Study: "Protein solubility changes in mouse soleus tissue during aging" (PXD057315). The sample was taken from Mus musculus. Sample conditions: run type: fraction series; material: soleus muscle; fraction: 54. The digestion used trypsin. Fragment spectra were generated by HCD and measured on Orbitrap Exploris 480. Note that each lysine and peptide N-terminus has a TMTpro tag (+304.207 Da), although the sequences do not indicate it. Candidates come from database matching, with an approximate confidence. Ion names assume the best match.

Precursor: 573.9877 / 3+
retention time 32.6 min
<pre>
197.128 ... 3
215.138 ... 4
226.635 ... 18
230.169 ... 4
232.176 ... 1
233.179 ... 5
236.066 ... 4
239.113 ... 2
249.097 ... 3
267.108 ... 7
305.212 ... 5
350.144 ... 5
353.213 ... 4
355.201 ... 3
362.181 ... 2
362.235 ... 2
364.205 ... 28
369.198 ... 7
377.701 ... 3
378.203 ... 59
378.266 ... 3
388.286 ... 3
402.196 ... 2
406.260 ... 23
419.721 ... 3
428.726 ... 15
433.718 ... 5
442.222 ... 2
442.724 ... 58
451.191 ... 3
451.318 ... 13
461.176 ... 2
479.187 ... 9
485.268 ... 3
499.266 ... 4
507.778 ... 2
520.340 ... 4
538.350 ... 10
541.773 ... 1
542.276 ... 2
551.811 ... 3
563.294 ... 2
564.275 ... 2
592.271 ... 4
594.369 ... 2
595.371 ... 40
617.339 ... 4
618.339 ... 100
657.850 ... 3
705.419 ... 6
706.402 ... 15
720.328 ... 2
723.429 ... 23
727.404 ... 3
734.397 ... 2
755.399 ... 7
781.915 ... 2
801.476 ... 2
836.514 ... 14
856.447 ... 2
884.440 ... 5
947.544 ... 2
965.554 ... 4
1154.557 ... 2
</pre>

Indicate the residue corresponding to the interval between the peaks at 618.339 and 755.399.
For a gap of 137.060, the match is histidine (H), with residue mass 137.059.

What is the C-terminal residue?
Residue: lysine (K).

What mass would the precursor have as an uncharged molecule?
That works out to 1718.941 Da: (m/z − 1.00728) × 3.

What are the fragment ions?
451.318 y_1 | 538.350 y_2 | 595.371 y_3 | 723.429 y_4 | 836.514 y_5 | 965.554 y_6 | 551.811 y_7 2+ | 657.850 y_9 2+ | 406.260 b_1 | 618.339 b_3 | 755.399 b_4 | 378.203 b_4 2+ | 884.440 b_5 | 442.724 b_5 2+ | 499.266 b_6 2+ | 563.294 b_7 2+ | 520.340 y_2-H2O | 705.419 y_4-H2O | 706.402 y_4-NH3 | 353.213 y_4-H2O 2+ | 947.544 y_6-H2O | 369.198 b_4-H2O 2+ | 433.718 b_5-H2O 2+ | 378.266 a_1 | 727.404 a_4 | 856.447 a_5 | 239.113 int(HE-CO) | 249.097 int(HE-H2O) | 267.108 int(HE) | 350.144 int(PDH) | 479.187 int(PDHE) | 592.271 int(PDHEI) | 720.328 int(PDHEIQ) | 305.212 whole tag

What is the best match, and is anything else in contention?
TPDHEIQGSK, probability 99%